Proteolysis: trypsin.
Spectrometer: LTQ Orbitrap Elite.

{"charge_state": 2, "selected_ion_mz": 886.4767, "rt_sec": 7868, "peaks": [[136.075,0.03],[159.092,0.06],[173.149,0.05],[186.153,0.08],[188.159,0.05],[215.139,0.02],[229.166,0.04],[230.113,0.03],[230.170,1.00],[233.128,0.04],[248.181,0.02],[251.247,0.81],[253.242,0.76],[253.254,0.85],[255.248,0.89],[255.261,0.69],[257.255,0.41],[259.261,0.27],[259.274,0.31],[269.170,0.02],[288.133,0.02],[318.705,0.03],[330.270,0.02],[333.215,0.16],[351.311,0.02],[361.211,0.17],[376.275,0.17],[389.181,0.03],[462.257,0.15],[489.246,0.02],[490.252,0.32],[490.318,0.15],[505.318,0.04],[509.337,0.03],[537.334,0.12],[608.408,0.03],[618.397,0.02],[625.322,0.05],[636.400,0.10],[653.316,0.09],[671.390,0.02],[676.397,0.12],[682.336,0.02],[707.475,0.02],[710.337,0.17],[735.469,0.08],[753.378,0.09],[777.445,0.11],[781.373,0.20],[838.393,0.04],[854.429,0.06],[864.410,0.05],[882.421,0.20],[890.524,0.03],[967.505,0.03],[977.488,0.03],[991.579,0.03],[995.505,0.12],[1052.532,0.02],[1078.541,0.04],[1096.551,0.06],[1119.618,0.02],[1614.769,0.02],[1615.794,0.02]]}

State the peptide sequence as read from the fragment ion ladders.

With m/z 886.4767 and charge 2+, the precursor has a neutral mass of 1770.939 Da.

Series: y; read from: C-terminus; start: water plus a proton (19.018):
y1 376.275: +357.257 = K(+229.16)
y2 490.318: +114.043 = N
y3 676.397: +186.079 = W
y4 777.445: +101.048 = T
y5 890.524: +113.079 = L/I
y6 991.579: +101.055 = T
Difference between MH+ and the last y ion: 780.37 = an unread stretch

b-ion ladder, read starting at the N-terminus, from a single proton (1.007):
b1 361.211: +360.204 = M with the terminal +229.16
b2 490.252: +129.041 = E
b3 653.316: +163.064 = Y
b4 710.337: +57.021 = G
b5 781.373: +71.036 = A
b6 882.421: +101.048 = T
b7 995.505: +113.084 = L/I
b8 1096.551: +101.046 = T
Interval from the last b ion to the full peptide (MH+ less H2O): 657.38 = an unread stretch

(tmt)-MEYGATLTWNK(tmt) is the matched peptide, and its calculated mass is 1770.938 Da. Caveat: nothing in these steps tells L from I.

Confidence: 0.99
Labelled peaks:
- 136.075: immonium Y
- 159.092: immonium W
- 230.113: internal-GAT
- 230.170: tag ion
- 333.215: a1
- 361.211: b1
- 376.275: y1
- 462.257: a2
- 490.252: b2
- 490.318: y2
- 625.322: a3
- 653.316: b3
- 676.397: y3
- 710.337: b4
- 753.378: a5
- 777.445: y4
- 781.373: b5
- 854.429: a6
- 864.410: b6-H2O
- 882.421: b6
- 890.524: y5
- 967.505: a7
- 977.488: b7-H2O
- 991.579: y6
- 995.505: b7
- 1078.541: b8-H2O
- 1096.551: b8
Likely interfering peptide: (tmt)-LGHVVMGTQAISPYQQVIEK(tmt) [z=3] - y2 505.318, b3 537.334, y3 618.397, b4 636.400, b5 735.469